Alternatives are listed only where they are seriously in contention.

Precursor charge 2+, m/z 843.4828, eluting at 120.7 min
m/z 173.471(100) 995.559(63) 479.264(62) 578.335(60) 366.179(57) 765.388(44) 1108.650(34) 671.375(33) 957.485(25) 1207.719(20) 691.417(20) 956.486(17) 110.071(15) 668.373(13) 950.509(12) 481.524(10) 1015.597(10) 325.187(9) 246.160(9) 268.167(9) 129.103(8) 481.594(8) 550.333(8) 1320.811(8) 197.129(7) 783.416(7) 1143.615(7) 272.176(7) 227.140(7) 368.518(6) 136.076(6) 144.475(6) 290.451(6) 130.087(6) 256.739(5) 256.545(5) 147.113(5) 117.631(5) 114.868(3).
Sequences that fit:
1) [Formyl]-ISHLVLPVQPENALK - 20%
2) IS[Formyl]HLVLPVQPENALK - 15%
3) other - 65%
Positional isomers that this scan does not fully resolve.
Measured neutral mass: 1684.951 Da
What each peak is (best match):
m/z 173.471(100) [?] 995.559(63) [y9] 479.264(62) [b4] 578.335(60) [b5] 366.179(57) [b3] 765.388(44) [?] 1108.650(34) [y10] 671.375(33) [y6] 957.485(25) [?] 1207.719(20) [y11] 691.417(20) [b6] 956.486(17) [?] 110.071(15) [imm H] 668.373(13) [?] 950.509(12) [?] 481.524(10) [?] 1015.597(10) [b9] 325.187(9) [PVQ internal] 246.160(9) [?] 268.167(9) [?] 129.103(8) [y1-H2O] 481.594(8) [?] 550.333(8) [?] 1320.811(8) [y12] 197.129(7) [PV internal] 783.416(7) [?] 1143.615(7) [?] 272.176(7) [?] 227.140(7) [?] 368.518(6) [?] 136.076(6) [?] 144.475(6) [?] 290.451(6) [?] 130.087(6) [y1-NH3] 256.739(5) [?] 256.545(5) [?] 147.113(5) [y1] 117.631(5) [?] 114.868(3) [?].

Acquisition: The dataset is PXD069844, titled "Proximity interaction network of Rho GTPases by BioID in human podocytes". Biological source: Homo sapiens. Experimental condition: material: immortalized podocytes, streptavidin pulldown; treatment: BioID bait Cdc42; genotype: wild type. Proteins were subjected to digestion with trypsin. Tandem mass spectra were obtained on Orbitrap Fusion.